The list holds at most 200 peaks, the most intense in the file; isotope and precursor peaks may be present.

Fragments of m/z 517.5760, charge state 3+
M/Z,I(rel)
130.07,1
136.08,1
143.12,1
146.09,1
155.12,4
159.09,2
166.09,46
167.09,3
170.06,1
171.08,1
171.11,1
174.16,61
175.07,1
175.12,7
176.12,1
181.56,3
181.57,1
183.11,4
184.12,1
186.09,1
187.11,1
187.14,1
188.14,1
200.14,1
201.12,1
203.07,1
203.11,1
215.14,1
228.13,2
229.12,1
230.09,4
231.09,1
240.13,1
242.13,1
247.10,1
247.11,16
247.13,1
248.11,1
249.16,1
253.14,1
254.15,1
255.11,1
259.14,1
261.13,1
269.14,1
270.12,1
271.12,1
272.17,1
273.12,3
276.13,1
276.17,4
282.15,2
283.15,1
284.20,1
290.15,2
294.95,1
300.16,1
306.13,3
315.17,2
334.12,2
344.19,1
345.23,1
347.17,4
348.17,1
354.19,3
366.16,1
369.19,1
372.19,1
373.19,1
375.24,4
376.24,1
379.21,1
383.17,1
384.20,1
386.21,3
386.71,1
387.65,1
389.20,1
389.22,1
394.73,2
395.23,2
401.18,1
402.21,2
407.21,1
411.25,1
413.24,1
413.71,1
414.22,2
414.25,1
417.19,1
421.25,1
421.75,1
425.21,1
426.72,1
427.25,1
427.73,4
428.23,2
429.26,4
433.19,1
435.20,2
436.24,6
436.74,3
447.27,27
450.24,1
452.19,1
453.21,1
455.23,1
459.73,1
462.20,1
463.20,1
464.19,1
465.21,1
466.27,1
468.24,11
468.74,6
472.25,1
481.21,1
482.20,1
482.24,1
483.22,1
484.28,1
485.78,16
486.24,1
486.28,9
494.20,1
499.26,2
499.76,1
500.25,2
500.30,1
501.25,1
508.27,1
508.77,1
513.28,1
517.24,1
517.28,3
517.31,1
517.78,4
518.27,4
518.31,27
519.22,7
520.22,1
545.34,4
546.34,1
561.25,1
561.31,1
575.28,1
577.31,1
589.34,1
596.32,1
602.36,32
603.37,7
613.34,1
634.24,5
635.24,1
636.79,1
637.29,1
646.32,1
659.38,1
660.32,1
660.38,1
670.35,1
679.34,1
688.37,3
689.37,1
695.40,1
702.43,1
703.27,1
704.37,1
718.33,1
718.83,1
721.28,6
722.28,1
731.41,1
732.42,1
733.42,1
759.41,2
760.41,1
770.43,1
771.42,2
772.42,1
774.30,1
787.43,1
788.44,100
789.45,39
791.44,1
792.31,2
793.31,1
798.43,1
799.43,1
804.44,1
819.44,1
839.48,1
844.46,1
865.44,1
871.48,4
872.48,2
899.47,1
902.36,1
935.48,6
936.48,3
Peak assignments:
- 519.22: y5+
- 175.12: y1+
- 721.28: y7+
- 634.24: y6+
- 347.17: y3+
- 273.12: y2-NH3+
- 688.37: b6+
- 282.15: b2-H2O+
- 792.31: y8+
- 290.15: y2+
- 759.41: b7+
- 722.28: y7+ iso1
- 466.27: b4-H2O+
- 300.16: b2+
- 462.20: y4+
- 689.37: b6+ iso1
- 520.22: y5+ iso1
- 635.24: y6+ iso1
- 899.47: b9-H2O+
- 450.24: b9-H2O++
- 760.41: b7+ iso1
- 348.17: y3+ iso1
- 703.27: y7-H2O+
- 670.35: b6-H2O+
- 413.24: b3+
- 484.28: b4+
- 902.36: y10-H2O+
- 774.30: y8-H2O+
- 793.31: y8+ iso1
- 731.41: a7+
- 613.34: b5-H2O+
- 387.65: y8-H2O++
- 660.38: a6+
- 143.12: Imm-K(ac)
- 463.20: y4+ iso1
- 283.15: b2-H2O+ iso1
- 414.25: b3+ iso1
- 176.12: y1+ iso1
First choice: EK[Acetyl]IAFGAASDGDGDR 0.80; alternatively [Acetyl]-EKIAFGAASDGDGDR 0.05
Protein: Phosphoglucomutase 1 (PGM1, P33401) | Residues: 282-296 | Observed mass: 1549.706 Da

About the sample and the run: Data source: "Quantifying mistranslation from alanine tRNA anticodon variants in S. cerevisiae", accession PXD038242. Species sampled: Saccharomyces cerevisiae. The study measures how much alanine is wrongly incorporated into yeast proteins when cells express one of 57 alanine tRNAs with altered anticodons. Each strain carries a single-copy plasmid with one tRNA variant under doxycycline induction, and the proteome is analysed by LC-MS/MS to detect substitutions of the codon-specified amino acid by alanine. The digest was prepared with trypsin. The instrument was Orbitrap Eclipse, and the fragmentation method was HCD.